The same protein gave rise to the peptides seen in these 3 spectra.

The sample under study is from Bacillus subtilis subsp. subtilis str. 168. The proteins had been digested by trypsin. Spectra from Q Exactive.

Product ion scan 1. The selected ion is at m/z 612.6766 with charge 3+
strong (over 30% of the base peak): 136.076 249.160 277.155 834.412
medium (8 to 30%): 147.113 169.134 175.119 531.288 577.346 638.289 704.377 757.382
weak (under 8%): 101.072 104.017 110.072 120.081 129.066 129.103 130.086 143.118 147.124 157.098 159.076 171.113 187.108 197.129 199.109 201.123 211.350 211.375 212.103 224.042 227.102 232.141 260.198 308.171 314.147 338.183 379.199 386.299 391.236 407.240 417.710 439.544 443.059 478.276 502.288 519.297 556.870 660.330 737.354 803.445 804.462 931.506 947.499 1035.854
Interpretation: GLHVAVVGATGAVGQQMLK
ID confidence: 0.99
What each peak is:
704.377	y6
147.113	y1
577.346	b6
803.445	y7
130.086	y1-NH3
110.072	H immonium
143.118	a2
129.103	y1-H2O
407.240	b4
804.462	b9
308.171	b3
260.198	y2
314.147	int(GQQ)
931.506	y9
101.072	Q immonium
478.276	b5
171.113	b2
391.236	y3
519.297	y4

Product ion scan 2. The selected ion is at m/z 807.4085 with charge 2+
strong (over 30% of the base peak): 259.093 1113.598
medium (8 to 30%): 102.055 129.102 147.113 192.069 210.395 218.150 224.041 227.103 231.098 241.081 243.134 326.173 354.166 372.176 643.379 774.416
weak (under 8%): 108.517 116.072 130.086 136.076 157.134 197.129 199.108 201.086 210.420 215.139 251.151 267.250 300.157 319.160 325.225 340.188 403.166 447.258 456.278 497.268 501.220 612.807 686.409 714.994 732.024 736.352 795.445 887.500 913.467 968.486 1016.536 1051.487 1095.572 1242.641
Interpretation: EEIEPEIMPVKGDK
ID confidence: 0.99
What each peak is:
1113.598	y10
259.093	b2
643.379	y6
129.102	y1-H2O
354.166	b3-H2O
243.134	int(EI)
147.113	y1
231.098	a2
227.103	int(EP)
372.176	b3
241.081	b2-H2O
774.416	y7
102.055	a1
197.129	int(PV)
319.160	y3
199.108	int(EP-CO)
325.225	int(PVK)
130.086	y1-NH3
340.188	int(IEP)
1242.641	y11
887.500	y8
215.139	int(EI-CO)
1016.536	y9
501.220	b4
1095.572	y10-H2O
447.258	y4

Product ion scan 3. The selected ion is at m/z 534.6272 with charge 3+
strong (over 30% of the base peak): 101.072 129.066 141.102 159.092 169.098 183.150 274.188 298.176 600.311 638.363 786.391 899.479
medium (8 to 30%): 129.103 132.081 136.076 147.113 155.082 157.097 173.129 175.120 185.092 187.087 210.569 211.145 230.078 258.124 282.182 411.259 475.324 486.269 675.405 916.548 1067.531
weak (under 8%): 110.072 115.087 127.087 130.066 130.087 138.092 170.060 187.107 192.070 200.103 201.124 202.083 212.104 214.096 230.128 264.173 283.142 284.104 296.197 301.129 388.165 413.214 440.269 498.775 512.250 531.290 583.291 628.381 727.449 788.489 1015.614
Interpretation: GAAWNSVQIAESLKK
ID confidence: 0.99
What each peak is:
159.092	W immonium
101.072	a2
129.066	b2
129.103	y1-H2O
675.405	y6
916.548	y8
147.113	y1
475.324	y4
788.489	y7
200.103	b3
130.087	y1-NH3
1015.614	y9

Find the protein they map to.
Aspartate-semialdehyde dehydrogenase (asd, Q04797).

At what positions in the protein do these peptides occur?
GLHVAVVGATGAVGQQMLK (4-22), EEIEPEIMPVKGDK (181-194), GAAWNSVQIAESLKK (328-342).

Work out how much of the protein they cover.
48 of 346 residues, which is 14%.